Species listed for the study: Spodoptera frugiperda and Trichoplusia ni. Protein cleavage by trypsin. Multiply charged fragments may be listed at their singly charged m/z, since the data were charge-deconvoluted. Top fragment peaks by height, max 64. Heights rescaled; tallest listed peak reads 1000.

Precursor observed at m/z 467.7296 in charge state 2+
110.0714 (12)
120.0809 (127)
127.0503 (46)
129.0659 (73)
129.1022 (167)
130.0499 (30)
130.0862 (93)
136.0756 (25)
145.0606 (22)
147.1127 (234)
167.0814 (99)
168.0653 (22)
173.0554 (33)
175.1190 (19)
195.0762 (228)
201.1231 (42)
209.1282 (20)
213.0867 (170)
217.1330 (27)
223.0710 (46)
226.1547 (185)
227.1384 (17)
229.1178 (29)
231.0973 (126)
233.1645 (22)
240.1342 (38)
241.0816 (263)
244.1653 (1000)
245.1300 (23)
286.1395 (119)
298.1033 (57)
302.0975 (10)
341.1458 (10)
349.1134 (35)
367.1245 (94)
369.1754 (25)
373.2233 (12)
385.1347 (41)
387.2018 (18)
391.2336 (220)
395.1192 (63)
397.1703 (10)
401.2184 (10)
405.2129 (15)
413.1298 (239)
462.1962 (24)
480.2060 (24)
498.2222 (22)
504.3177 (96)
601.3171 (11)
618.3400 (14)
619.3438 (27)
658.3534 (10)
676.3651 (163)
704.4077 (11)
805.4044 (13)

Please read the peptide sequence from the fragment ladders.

Precursor (2+) at m/z 467.7296: neutral mass 933.445 Da.

y series read C-terminus first; origin at water plus a proton (19.018):
y1 147.1127: +128.0949 = K
y2 244.1653: +97.0526 = P
y3 391.2336: +147.0683 = F
y4 504.3177: +113.0841 = L/I
y5 619.3438: +115.0261 = D
y6 676.3651: +57.0213 = G
y7 805.4044: +129.0393 = E
From the end of the y ladder to the whole peptide (MH+): 129.05 = E

We match the spectrum to EEGDLFPK, calculated mass 933.444 Da. The steps do not tell L from I, so the letters chosen there are not shown by the ladders.

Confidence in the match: almost certain, 99%
Assignments:
imm(F): 120.0809
y1-H2O+: 129.1022
y1-NH3+: 130.0862
internal-GD-CO: 145.0606
y1+: 147.1127
internal-GD: 173.0554
internal-DL-CO: 201.1231
internal-FP-CO: 217.1330
y2-H2O+: 226.1547
y2-NH3+: 227.1384
internal-DL: 229.1178
a2+: 231.0973
b2-H2O+: 241.0816
y2+: 244.1653
internal-FP: 245.1300
internal-GDL: 286.1395
b3-H2O+: 298.1033
internal-EGD: 302.0975
y3-H2O+: 373.2233
y3+: 391.2336
b4-H2O+: 413.1298
y4+: 504.3177
y5+: 619.3438
y6-H2O+: 658.3534
y6+: 676.3651
y7+: 805.4044